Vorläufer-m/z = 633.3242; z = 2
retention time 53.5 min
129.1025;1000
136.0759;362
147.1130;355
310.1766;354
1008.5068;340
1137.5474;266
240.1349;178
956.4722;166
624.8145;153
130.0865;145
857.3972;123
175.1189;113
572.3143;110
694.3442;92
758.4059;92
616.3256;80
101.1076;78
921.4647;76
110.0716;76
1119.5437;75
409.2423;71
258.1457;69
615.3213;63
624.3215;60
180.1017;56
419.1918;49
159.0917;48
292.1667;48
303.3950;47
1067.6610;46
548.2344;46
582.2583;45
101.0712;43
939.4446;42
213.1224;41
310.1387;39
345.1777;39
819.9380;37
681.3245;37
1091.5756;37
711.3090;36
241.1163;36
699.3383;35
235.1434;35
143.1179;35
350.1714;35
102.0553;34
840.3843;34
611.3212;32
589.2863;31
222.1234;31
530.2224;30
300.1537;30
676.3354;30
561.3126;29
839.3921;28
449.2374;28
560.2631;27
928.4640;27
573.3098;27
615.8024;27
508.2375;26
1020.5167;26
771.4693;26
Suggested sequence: KESYSVYVYK, very strong
Mods: none; Precursor error: -0.1 ppm; Backbone bonds with an ion: 8 of 9; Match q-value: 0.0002; Stretches of unproven order: S5-V6
Peak labels: 147.1130 [y1 +K], 310.1766 [y2 +Y], 409.2423 [y3 +V], 572.3143 [y4 +Y], 758.4059 [y6 +SV], 921.4647 [y7 +Y], 1008.5068 [y8 +S], 1137.5474 [y9 +E], 258.1457 [b2 +KE], 345.1777 [b3 +S], 508.2375 [b4 +Y], 694.3442 [b6 +SV], 857.3972 [b7 +Y], 956.4722 [b8 +V], 1119.5437 [b9 +Y], 560.2631 [b9++], 129.1025 [y1-H2O], 130.0865 [y1-NH3], 292.1667 [y2-H2O], 240.1349 [b2-H2O], 241.1163 [b2-NH3], 676.3354 [b6-H2O], 839.3921 [b7-H2O], 840.3843 [b7-NH3], 939.4446 [b8-NH3], 101.1076 [a1], 624.3215 [prec-H2O++], 624.8145 [prec-NH3++], 350.1714 [int. YSV], 449.2374 [int. SVYV], 102.0553 [Imm-E], 136.0759 [Imm-Y]

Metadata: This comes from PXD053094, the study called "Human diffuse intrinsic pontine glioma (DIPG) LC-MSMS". The sample was sourced from Homo sapiens. Recorded for this sample: material: anti-Flag immunoprecipitate from whole-cell lysate; extract: Flag affinity pull-down, SDS-PAGE gel bands. The proteins were cleaved with trypsin. Mass spectrometer Q Exactive HF, fragmentation HCD.